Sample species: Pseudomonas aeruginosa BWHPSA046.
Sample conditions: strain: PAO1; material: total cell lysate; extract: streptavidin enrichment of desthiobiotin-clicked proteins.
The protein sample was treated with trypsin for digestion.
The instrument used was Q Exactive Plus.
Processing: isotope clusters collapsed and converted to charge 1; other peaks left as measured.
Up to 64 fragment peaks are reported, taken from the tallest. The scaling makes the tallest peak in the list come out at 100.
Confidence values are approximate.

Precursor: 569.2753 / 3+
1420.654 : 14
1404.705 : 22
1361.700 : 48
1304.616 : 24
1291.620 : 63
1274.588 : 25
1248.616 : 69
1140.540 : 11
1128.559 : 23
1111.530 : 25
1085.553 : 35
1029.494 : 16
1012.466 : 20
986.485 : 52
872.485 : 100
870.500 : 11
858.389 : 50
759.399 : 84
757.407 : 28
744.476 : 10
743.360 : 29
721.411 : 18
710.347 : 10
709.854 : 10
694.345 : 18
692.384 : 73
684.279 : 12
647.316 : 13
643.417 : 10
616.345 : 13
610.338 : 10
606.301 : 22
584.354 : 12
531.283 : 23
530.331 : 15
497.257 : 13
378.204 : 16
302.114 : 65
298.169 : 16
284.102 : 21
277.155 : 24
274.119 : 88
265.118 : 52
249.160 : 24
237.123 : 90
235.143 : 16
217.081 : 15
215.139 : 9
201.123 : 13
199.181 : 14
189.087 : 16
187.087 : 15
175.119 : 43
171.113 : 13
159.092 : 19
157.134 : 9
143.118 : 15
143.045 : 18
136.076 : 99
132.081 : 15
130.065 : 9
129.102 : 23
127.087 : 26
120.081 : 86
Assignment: DWLYVK[Carbamyl]DHC[Carbamidomethyl]SAIR, probability 85%
Formula: C75H112N22O22S | Monoisotopic mass: 1704.8042 Da | Explained intensity: 34% | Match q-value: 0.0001 | Neutral mass: 1704.804 Da | Order taken from the database: D1-W2, C9-I12
Assignments: 175.119: y1 | 606.301: y5 | 743.360: y6 | 858.389: y7 | 1029.494: y8 | 1128.559: y9 | 1291.620: y10 | 1404.705: y11 | 302.114: b2 | 1012.466: y8-NH3 | 1111.530: y9-NH3 | 1274.588: y10-NH3 | 694.345: y11-NH3 2+ | 284.102: b2-H2O | 274.119: a2 | 136.076: Imm-Y | 159.092: Imm-W